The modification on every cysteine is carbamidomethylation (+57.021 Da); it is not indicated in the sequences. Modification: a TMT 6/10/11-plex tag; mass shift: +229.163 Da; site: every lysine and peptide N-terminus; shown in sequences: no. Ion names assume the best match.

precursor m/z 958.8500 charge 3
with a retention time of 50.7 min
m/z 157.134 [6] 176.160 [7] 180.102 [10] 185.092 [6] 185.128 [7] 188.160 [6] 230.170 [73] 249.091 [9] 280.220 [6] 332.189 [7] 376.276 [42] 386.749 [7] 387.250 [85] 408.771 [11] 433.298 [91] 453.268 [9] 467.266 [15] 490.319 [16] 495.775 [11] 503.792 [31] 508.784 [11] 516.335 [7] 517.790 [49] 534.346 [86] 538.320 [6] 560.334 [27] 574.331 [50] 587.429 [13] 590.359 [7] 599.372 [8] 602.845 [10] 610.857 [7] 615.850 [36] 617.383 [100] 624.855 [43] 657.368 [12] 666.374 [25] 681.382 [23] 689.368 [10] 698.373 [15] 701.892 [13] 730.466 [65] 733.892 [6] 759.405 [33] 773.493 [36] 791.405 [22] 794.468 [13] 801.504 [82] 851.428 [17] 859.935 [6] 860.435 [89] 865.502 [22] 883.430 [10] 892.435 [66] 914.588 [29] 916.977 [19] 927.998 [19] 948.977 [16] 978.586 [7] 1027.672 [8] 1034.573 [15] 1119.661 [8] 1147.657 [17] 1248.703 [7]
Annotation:
376.276,y1
433.298,y2
534.346,y3
681.382,y4
794.468,y5
865.502,y6
978.586,y7
587.429,b1
773.493,b3
387.250,b3^2+
467.266,b4^2+
1034.573,b5
517.790,b5^2+
1147.657,b6
574.331,b6^2+
1248.703,b7
624.855,b7^2+
698.373,b8^2+
733.892,b9^2+
791.405,b10^2+
892.435,b12^2+
948.977,b13^2+
516.335,y3-H2O
617.383,y4-CH4SO
332.189,y4-H2O^2+
730.466,y5-CH4SO
801.504,y6-CH4SO
914.588,y7-CH4SO
1027.672,y8-CH4SO
508.784,b5-H2O^2+
615.850,b7-H2O^2+
689.368,b8-H2O^2+
883.430,b12-H2O^2+
1119.661,a6
157.134,int. LA-CO
185.128,int. LA
249.091,int. TM[Oxidation]
230.170,intact tag
Possible identities:
1) KADCTITM[Oxidation]ADSDLLALM[Oxidation]TGK	near certain
Molecular formula: C113[13C]12H215N26[15N]3O40S3; Theoretical neutral mass: 2873.5157 Da; Share of listed intensity explained: 74%; Bond coverage: 17 of 19; Source protein: Sterol carrier protein 2 (Scp2, P32020); Protein positions: 492-511; Organism: Mus musculus; Order taken from the database: A2-D3, S11-D12

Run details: This sample is of Mus musculus origin. Experimental condition: strain: C57BL/6 background; material: tibialis anterior muscle; health: mixed: healthy and Duchenne muscular dystrophy models; time: 16 weeks of age; multiplexed genotypes: wild type, mdx, mdx52 (3 mice each); fraction: IEF fraction 39. The peptides come from proteins digested with trypsin. The measurements used Q Exactive as the mass spectrometer and HCD for fragmentation.